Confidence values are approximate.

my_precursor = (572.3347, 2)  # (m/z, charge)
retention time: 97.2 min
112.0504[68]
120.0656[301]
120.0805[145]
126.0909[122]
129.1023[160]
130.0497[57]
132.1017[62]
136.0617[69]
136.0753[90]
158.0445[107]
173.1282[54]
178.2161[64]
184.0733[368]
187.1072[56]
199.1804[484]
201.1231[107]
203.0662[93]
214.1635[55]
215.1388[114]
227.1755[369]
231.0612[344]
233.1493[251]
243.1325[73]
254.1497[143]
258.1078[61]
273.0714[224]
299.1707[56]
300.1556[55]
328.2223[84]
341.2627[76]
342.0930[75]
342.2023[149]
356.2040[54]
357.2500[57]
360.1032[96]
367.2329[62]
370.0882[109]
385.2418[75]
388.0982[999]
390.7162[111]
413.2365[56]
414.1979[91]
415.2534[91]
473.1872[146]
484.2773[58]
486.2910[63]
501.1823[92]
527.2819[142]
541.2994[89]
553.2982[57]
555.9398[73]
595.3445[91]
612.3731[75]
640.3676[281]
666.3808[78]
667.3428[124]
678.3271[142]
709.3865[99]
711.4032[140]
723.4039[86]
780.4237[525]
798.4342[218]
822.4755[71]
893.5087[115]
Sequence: LLDAAGVASLLT
Estimated confidence: 99%
Modifications: none; Elemental formula: C51H90N12O17; Calculated monoisotopic mass: 1142.6547 Da; Intensity explained: 41%; Backbone bonds with an ion: 10 of 11; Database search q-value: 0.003; Observed mass: 1142.655 Da; Residues the ladder does not order: none
Fragment assignments: 120.0656 = y1, 233.1493 = y2, 227.1755 = b2, 342.2023 = b3, 413.2365 = b4, 484.2773 = b5, 541.2994 = b6, 640.3676 = b7, 711.4032 = b8, 798.4342 = b9, 215.1388 = y2-H2O, 328.2223 = y3-H2O, 415.2534 = y4-H2O, 486.2910 = y5-H2O, 780.4237 = b9-H2O, 893.5087 = b10-H2O, 199.1804 = a2, 385.2418 = a4, 612.3731 = a7, 258.1078 = int DAA, 299.1707 = int AAGV, 300.1556 = int LDA

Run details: The sample derives from Homo sapiens. Enzyme: none (no digestion step). Measured on Orbitrap Fusion Lumos (HCD).